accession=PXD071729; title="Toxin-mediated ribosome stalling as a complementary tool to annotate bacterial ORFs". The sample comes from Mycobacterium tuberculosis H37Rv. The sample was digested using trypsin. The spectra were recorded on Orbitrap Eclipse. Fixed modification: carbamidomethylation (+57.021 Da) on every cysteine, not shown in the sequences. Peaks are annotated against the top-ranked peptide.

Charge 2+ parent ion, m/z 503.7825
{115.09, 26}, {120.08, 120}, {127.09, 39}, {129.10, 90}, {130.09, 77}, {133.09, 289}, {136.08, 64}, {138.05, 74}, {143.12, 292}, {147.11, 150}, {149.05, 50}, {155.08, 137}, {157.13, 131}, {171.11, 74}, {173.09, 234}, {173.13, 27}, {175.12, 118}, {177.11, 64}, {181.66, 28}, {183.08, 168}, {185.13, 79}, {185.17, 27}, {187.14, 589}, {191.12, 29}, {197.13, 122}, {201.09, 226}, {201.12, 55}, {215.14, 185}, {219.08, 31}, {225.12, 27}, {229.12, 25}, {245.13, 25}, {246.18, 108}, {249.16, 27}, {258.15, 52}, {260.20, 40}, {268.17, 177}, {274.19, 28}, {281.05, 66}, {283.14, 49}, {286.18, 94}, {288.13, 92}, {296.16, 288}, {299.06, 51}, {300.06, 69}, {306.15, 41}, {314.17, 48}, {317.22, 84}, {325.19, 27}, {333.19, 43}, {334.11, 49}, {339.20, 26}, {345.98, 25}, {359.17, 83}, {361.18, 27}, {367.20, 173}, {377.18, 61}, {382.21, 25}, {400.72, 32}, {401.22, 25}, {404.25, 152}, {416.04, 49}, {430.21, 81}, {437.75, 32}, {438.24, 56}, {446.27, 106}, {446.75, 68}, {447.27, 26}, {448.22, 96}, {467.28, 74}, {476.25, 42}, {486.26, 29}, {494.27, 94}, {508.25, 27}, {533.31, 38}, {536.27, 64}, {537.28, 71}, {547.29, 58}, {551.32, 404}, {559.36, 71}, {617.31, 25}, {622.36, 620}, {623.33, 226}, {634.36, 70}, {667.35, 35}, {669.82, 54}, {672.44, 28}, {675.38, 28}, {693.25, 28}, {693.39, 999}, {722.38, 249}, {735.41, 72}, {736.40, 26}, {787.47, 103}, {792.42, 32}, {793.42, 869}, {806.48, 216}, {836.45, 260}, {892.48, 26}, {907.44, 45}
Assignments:
ion	m/z
y1-H2O	129.10
y1-NH3	130.09
a2	143.12
y1	147.11
b2	171.11
y2	260.20
y3	446.27
y4	533.31
y5	634.36
y6	735.41
y7	836.45
Candidate: AVTTTSWLK
How sure: 90%
Modified residues: none
Theoretical neutral mass: 1005.5495 Da
Explained intensity: 11%
Cleavages seen: 7 of 8
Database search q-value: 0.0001
Observed mass: 1005.550 Da
Probable co-eluting peptide: EAIAAFSAVK/2 at m/z 503.78, with b2 201.09, y2 246.18, b3 314.17, y3 317.22, y4 404.25, y5 551.32, y6 622.36, y7 693.39, y8 806.48